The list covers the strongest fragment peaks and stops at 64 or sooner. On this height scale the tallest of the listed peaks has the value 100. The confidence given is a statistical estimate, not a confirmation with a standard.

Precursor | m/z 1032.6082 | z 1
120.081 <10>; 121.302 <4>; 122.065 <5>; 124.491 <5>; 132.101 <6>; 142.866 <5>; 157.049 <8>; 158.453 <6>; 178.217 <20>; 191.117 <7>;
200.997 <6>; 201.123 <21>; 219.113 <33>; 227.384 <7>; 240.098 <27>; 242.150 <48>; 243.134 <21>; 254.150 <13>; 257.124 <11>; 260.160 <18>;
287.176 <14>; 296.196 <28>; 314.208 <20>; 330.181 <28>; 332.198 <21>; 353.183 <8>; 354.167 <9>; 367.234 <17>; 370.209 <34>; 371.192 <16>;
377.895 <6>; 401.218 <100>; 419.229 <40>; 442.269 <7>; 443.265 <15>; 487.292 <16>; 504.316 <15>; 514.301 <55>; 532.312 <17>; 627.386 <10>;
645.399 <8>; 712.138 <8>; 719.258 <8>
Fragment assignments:
imm. F 120.081
y1 132.101
a2 191.117
int. IS 201.123
b2 219.113
y2-H2O 242.150
int. QQ 257.124
y2 260.160
int. ISI-H2O 296.196
int. ISI 314.208
b3 332.198
y3-H2O 370.209
b4-H2O 401.218
b4 419.229
int. SILQ 442.269
a5 504.316
b5-H2O 514.301
b5 532.312
b6-H2O 627.386
b6 645.399
Top hit: FAISILQQI
Conf.: medium
Lower-ranked matches: FAISILQQL [very low]
Measured neutral mass: 1031.601 Da

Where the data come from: The sample is from Homo sapiens. Sample conditions: extract: HLA-I bound peptides (immunoprecipitation). Enzyme: none (no digestion step). Fragmentation by HCD; spectra measured on Orbitrap Fusion Lumos.